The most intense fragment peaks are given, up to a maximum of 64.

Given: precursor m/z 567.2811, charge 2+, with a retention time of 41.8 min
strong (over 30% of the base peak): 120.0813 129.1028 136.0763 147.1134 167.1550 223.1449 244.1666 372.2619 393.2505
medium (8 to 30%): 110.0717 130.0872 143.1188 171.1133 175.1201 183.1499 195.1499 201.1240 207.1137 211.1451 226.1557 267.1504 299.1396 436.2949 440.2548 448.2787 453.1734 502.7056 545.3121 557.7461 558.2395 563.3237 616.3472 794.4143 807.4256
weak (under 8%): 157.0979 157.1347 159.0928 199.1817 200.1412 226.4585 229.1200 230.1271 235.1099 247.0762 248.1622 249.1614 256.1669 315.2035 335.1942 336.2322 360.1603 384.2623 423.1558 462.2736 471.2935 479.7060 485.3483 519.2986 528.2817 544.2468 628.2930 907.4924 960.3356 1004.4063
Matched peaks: y1 +K (147.1134), y2 +T (248.1622), y3 +S (335.1942), y4 +L (448.2787), y7 +DMI (807.4256), y1-18 (129.1028), y1-17 (130.0872), a2 (299.1396), internal DMI (360.1603), immonium Y (136.0763)
Top candidate: YYDMILSTK
Conf.: very strong, 99%
Modified residues: none
Monoisotopic mass: 1132.5474 Da
Explained intensity: 28%
Bond coverage: 5 of 8
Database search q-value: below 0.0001

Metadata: Digestion of the proteins employed trypsin. The experiment used HCD for fragmentation.